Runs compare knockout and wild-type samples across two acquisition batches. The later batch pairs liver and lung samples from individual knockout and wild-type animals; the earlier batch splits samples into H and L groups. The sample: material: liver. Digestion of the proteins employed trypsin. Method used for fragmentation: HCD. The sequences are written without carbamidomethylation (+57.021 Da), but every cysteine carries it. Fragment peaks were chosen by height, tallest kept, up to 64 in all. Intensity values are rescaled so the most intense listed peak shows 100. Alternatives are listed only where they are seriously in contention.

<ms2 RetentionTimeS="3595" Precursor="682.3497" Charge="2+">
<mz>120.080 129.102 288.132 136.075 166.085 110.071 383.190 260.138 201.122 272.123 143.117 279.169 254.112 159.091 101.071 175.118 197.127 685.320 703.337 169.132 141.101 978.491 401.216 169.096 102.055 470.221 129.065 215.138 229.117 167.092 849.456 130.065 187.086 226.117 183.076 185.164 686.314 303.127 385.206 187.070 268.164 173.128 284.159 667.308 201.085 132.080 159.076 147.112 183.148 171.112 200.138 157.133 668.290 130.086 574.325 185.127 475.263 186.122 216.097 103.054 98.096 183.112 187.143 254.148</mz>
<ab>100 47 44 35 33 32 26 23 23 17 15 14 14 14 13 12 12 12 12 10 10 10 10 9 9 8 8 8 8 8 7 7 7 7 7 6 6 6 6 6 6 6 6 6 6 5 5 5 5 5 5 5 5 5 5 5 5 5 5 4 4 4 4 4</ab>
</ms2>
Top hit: TWITNSPVADLF
Certainty: 0.75
Neutral mass: 1362.685 Da
Interpreted peaks:
ion	m/z
imm. F	120.080
imm. W	159.091
y1	166.085
a2	260.138
internal PVA	268.164
y2	279.169
internal SPV	284.159
b2	288.132
internal TNS	303.127
internal PVAD	383.190
b3	401.216
b6-18	685.320
b6-17	686.314
b6	703.337